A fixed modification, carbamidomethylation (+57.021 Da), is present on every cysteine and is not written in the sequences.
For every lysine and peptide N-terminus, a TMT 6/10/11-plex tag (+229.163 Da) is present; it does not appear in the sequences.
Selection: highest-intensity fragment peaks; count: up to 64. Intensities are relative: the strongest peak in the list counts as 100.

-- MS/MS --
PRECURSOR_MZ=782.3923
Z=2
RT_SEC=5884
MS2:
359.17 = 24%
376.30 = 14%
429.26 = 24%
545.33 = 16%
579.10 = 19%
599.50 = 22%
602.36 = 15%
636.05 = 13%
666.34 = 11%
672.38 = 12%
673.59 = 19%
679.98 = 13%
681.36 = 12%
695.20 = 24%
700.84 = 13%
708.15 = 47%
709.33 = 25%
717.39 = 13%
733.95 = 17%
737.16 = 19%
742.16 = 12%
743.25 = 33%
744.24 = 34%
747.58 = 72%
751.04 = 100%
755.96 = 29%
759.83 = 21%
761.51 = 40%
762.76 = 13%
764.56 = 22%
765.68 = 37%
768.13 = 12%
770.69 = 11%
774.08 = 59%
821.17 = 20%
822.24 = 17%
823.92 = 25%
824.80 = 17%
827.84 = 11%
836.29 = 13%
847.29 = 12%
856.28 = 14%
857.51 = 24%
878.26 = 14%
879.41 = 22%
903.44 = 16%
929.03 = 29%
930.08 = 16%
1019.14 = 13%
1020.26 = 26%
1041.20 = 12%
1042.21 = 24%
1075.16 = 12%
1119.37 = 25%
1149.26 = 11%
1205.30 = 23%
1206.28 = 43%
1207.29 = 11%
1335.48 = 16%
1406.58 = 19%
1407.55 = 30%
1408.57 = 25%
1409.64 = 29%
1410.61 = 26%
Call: EWYIGYYQGR
ID confidence: 90%
Modified residues: only the fixed ones
Molecular formula: C72[13C]4H103N16[15N]O19
Precursor mass error: -1.3 ppm
Share of listed intensity explained: 19%
Observed mass: 1562.770 Da
Identified fragments: prec-17(2+) (774.08), b_3 (708.15), y_6 (743.25), b_3 13C (709.33), b_1 (359.17), y_9 (1205.30), b_4 (821.17), b_2 (545.33), y_7 (856.28), b_5 (878.26)

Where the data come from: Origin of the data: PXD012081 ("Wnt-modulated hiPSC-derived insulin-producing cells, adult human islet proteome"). Biological source: Homo sapiens. The digest was prepared with trypsin. How were the spectra acquired? On Orbitrap Fusion, using CID. MS2 resolution: low (0.5 m/z tolerance).